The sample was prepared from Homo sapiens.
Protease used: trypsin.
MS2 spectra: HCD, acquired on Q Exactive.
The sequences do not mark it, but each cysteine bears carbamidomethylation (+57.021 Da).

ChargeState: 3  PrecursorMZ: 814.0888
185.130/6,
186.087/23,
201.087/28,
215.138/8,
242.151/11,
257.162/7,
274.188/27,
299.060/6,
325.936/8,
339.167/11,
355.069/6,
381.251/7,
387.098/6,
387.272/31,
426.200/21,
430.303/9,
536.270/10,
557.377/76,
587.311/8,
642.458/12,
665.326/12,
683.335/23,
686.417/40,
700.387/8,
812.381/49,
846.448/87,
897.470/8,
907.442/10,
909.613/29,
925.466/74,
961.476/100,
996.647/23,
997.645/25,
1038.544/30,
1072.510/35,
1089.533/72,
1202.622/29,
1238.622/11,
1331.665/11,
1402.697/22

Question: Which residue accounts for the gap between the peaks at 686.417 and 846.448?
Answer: The spacing comes out at 160.031. That corresponds to cysteine (C) with carbamidomethylation, residue mass 160.031.

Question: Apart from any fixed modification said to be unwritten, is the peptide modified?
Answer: Yes, namely cyclisation to pyroglutamate on the N-terminus.

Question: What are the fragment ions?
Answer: 274.188 -> y2 | 387.272 -> y3 | 557.377 -> y5 | 686.417 -> y6 | 846.448 -> y7 | 961.476 -> y8 | 1089.533 -> y9 | 1202.622 -> y10 | 1331.665 -> y11 | 1402.697 -> y12 | 339.167 -> b3 | 426.200 -> b4 | 683.335 -> b6 | 812.381 -> b7 | 925.466 -> b8 | 1038.544 -> b9 | 1238.622 -> b11 | 257.162 -> y2-NH3 | 1072.510 -> y9-NH3 | 536.270 -> y9-H2O++ | 665.326 -> b6-H2O | 907.442 -> b8-H2O | 897.470 -> a8 | 185.130 -> internal-IA | 201.087 -> internal-AE | 242.151 -> internal-LQ

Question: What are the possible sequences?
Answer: (pyro)-QNLSKEELIAELQDCEGLIVR - 99%
Probably mixed in: NAGNCLSPAVIVGLLK, charge 2, m/z 813.46; its peaks: 186.087 -> b2 | 430.303 -> y4 | 642.458 -> y6 | 909.613 -> y9 | 996.647 -> y10